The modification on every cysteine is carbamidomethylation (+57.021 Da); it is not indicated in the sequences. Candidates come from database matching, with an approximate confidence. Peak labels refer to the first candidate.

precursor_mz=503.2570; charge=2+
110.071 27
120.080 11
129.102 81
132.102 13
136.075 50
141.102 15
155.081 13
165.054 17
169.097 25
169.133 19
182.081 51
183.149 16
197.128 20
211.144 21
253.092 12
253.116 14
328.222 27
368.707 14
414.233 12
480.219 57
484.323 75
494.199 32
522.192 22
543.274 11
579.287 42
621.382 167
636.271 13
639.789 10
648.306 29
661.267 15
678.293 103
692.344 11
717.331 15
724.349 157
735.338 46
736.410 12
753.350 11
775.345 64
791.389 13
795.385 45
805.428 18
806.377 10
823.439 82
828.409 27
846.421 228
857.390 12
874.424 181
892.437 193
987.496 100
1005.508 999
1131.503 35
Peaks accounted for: [(132.102, "y(1) +L"), (328.222, "y(3) +PV"), (484.323, "y(4) +R"), (621.382, "y(5) +H"), (736.410, "y(6) +D"), (368.707, "y(6)++"), (823.439, "y(7) +S"), (522.192, "b(5)"), (678.293, "b(6) +R"), (775.345, "b(7) +P"), (805.428, "y(7)-H2O"), (661.267, "b(6)-NH3"), (857.390, "b(8)-NH3"), (155.081, "a(2)"), (494.199, "a(5)"), (1005.508, "precursor"), (110.071, "imm(H)")]
Leading candidate: (pyro)-QASDHRPVL [very high, 99%]
Modifications: cyclisation to pyroglutamate on the N-terminus
Formula: C43H68N14O14
Monoisotopic mass: 1004.5039 Da
Precursor mass error: -4.5 ppm
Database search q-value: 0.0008
Protein match: Synaptojanin-2 (SYNJ2, O15056)
Residues: 851-859

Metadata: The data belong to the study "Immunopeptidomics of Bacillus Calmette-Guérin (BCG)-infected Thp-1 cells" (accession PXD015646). Conditions of this sample: organism: Homo sapiens infected with Mycobacterium bovis BCG; strain: THP-1; material: macrophage-like cells (PMA-differentiated); treatment: infection with BCG-GFP; extract: HLA class I-bound peptides (W6/32 immunoprecipitation); fraction: pooled odd HPLC fractions. The peptides were analyzed without enzymatic digestion. The experiment used Orbitrap Fusion Lumos as its mass spectrometer.